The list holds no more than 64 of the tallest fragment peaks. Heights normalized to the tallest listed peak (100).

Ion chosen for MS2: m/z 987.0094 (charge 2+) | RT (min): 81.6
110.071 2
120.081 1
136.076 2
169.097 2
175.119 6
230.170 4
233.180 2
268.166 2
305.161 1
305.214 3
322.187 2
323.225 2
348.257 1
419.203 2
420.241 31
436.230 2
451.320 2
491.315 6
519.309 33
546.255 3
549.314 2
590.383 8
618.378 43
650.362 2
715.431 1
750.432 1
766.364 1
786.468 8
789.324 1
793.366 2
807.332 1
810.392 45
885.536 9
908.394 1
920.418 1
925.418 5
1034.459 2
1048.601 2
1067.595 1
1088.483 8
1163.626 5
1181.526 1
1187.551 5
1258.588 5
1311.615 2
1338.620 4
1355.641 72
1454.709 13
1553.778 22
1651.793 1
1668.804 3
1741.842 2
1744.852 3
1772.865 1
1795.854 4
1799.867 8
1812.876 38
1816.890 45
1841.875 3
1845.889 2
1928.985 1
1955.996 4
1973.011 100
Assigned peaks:
175.119: y1 +R
322.187: y2 +F
436.230: y3 +N
549.314: y4 +L
650.362: y5 +T
810.392: y6 +C(+57.02)
925.418: y7 +D
1088.483: y8 +Y
1187.551: y9 +V
1258.588: y10 +A
1355.641: y11 +P
1454.709: y12 +V
1553.778: y13 +V
420.241: b1 +(+304.21)-D
519.309: b2 +V
618.378: b3 +V
715.431: b4 +P
786.468: b5 +A
885.536: b6 +V
1048.601: b7 +Y
1163.626: b8 +D
305.161: y2-NH3
419.203: y3-NH3
793.366: y6-NH3
908.394: y7-NH3
1338.620: y11-NH3
491.315: a2
590.383: a3
1973.011: p
169.097: internal PA
268.166: internal VPA
546.255: internal PAVYD
120.081: immonium F
136.076: immonium Y
305.214: whole tag
Leading candidate: (+304.21)-DVVPAVYDC(+57.02)TLNFR
Assignment confidence: 99%
Modified residues: a TMTpro tag on the N-terminus and carbamidomethylation on C9; Formula: C82[13C]7H138N20[15N]2O26S; Theoretical neutral mass: 1972.0049 Da; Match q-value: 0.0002; Organism: Rattus norvegicus; Neutral mass: 1972.004 Da

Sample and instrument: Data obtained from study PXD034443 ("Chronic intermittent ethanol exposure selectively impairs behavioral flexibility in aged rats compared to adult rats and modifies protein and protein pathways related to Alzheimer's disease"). The sample was obtained from Rattus norvegicus. Sample conditions: material: hippocampus; time: young adult (8 weeks old at start); tmt mix: ethanol gavage and water gavage rats; fraction: 24. Digested with trypsin. Data were collected on Q Exactive HF.